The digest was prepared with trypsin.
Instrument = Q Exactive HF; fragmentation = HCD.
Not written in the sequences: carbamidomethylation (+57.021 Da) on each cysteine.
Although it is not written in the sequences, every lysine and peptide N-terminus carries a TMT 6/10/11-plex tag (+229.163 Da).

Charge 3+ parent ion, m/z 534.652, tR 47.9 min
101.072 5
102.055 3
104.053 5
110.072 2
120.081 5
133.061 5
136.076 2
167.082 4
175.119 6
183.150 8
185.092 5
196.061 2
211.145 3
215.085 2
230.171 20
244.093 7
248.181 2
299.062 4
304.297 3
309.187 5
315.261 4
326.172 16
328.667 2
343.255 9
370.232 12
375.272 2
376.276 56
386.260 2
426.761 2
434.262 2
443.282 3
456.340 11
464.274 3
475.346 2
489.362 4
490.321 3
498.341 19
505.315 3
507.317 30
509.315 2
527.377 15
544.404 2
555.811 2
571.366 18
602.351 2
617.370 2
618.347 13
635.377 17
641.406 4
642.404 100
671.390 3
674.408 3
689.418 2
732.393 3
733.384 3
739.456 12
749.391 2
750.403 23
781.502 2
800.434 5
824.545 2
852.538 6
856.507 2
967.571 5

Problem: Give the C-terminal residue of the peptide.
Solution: Lysine, symbol K.

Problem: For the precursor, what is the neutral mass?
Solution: The m/z less the proton mass (1.00728), all multiplied by 3, is 1600.934 Da.

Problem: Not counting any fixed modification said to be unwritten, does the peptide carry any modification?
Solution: No.

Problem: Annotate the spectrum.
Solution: y1 +K = 376.276 | y2 +M = 507.317 | y3 +Q = 635.377 | y4 +D = 750.403 | b1 +I = 343.255 | b2 +L = 456.340 | b3 +A = 527.377 | b4 +D = 642.404 | b5 +P = 739.456 | b6 +L = 852.538 | b7 +D = 967.571 | y3-H2O = 617.370 | y3-NH3 = 618.347 | y4-H2O = 732.393 | y4-NH3 = 733.384 | a1 = 315.261 | a6 = 824.545 | internal-PL-CO = 183.150 | internal-PL = 211.145 | internal-DQ = 244.093 | internal-DPL = 326.172 | imm(Q) = 101.072 | imm(M) = 104.053 | tag ion = 230.171

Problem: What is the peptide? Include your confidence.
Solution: {"ILADPLDQMK": "high"}

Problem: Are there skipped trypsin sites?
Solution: No.

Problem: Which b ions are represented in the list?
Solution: b1, b2, b3, b4, b5, b6 and b7.

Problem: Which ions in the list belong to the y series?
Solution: y1, y2, y3 and y4.

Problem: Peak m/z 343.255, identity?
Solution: m/z 343.255 is identified as b1, representing the first residue (I), charge 1+.